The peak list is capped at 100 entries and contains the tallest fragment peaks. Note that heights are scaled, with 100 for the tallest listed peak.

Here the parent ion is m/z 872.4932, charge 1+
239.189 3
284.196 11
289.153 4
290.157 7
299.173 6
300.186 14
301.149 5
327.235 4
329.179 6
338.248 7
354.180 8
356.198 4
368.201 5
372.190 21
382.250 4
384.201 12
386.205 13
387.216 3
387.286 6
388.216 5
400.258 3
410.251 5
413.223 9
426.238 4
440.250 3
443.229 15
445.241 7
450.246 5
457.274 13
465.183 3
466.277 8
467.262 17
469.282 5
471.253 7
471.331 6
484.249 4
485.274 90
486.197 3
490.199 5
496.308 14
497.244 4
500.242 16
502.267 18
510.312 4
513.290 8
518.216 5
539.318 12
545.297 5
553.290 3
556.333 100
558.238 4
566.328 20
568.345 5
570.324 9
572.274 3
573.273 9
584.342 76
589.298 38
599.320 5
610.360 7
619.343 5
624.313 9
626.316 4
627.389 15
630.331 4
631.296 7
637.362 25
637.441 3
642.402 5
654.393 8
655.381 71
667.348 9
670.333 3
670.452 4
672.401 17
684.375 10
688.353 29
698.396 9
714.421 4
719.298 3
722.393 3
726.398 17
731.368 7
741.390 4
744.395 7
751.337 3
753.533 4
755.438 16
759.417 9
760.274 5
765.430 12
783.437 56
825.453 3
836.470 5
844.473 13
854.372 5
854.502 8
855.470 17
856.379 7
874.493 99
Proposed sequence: ALVSGGVAQA
Probability correct: 99%
Other contenders: none in contention
Chemical formula: C37H65N11O13
Theoretical neutral mass: 871.4763 Da
Share of listed intensity explained: 44%
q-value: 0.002
Protein match: E3 ubiquitin-protein ligase COP1 (COP1, Q8NHY2)
Protein positions: 46-55
Taxon: Homo sapiens
Observed mass: 871.486 Da
Residues whose order the peaks leave open: A1-L2
Peaks accounted for:
289.153  y3+
388.216  y4+
445.241  y5+
502.267  y6+
589.298  y7+
688.353  y8+
284.196  b3+
485.274  b6+
584.342  b7+
655.381  b8+
783.437  b9+
572.274  y7-NH3+
410.251  b5-H2O+
467.262  b6-H2O+
566.328  b7-H2O+
637.362  b8-H2O+
765.430  b9-H2O+
457.274  a6+
627.389  a8+
755.438  a9+
855.470  p-NH3+
299.173  VAQ internal
301.149  VSGG internal
356.198  GVAQ internal

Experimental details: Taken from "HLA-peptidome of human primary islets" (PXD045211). The sample was sourced from Homo sapiens. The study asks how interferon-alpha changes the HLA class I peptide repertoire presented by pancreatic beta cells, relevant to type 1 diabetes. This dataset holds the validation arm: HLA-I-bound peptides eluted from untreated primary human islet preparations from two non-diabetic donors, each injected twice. Conditions of this sample: material: pancreatic islets; clinical group: non-diabetic donor; treatment: none (untreated); extract: HLA class I-bound peptides (W6/32 immunoprecipitation). No protease digestion was performed before the peptides were measured. Instrument for these spectra: timsTOF SCP.